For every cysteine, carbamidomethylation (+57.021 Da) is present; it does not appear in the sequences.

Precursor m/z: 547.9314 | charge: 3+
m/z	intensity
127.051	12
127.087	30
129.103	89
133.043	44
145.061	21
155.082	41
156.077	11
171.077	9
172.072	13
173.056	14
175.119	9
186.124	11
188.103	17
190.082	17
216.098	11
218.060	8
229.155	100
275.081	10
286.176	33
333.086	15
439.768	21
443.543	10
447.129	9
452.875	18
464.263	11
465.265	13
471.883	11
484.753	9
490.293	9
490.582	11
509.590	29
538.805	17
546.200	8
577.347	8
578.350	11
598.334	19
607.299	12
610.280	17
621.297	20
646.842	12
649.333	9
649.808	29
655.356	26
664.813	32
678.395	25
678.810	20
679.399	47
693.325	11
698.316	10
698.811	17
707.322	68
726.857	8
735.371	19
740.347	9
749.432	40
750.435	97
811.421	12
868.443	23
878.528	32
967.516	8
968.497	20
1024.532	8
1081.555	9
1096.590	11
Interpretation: DGCNVKYRPEHGPL, probability 99%
Calculated mass: 1640.7729 Da | Cleavages seen: 10 of 13 | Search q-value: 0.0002 | Organism: Trichoplusia ni | Observed mass: 1640.772 Da
Fragment matches:
133.043,C(cam) immonium
145.061,a2
173.056,b2
229.155,y2
286.176,y3
333.086,b3
447.129,b4
484.753,y8²⁺
490.582,y12³⁺
509.590,y13³⁺
546.200,b5
598.334,y10²⁺
610.280,b10²⁺
646.842,y11-NH3²⁺
649.333,y6
655.356,y11²⁺
678.810,b11²⁺
698.316,b12-H2O²⁺
698.811,b12-NH3²⁺
707.322,b12²⁺
726.857,y12-NH3²⁺
735.371,y12²⁺
968.497,y8
1096.590,y9

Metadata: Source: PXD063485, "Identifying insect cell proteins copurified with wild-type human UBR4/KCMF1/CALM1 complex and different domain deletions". Species sampled: Trichoplusia ni. Experimental condition: strain: High Five cells; material: purified recombinant human UBR4/KCMF1/CALM1 complex with copurified insect proteins; extract: HisTrap affinity and size-exclusion purification. Digestion of the proteins employed Asp-N. The instrument was Orbitrap Exploris 480, and the fragmentation method was HCD.